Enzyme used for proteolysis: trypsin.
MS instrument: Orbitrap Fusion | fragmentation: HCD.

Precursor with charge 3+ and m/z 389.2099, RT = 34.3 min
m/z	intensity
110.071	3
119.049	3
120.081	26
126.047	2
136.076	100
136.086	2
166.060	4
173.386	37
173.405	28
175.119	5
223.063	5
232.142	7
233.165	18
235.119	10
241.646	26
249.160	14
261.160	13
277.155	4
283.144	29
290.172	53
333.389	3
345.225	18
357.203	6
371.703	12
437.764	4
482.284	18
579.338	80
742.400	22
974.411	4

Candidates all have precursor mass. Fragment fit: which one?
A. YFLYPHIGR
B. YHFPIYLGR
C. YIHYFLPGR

Candidate A: YFLYPHIGR.

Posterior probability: 99%
Peak annotations:
Imm-Y	136.076
y5	579.338
y5 2+	290.172
a2	283.144
Imm-F	120.081
y4 2+	241.646
y6	742.400
y4	482.284
int(FL-CO)	233.165
y3	345.225
int(LY-CO)	249.160
int(FL)	261.160
y6 2+	371.703
int(PH)	235.119
y2	232.142
y1	175.119
int(LY)	277.155
Imm-H	110.071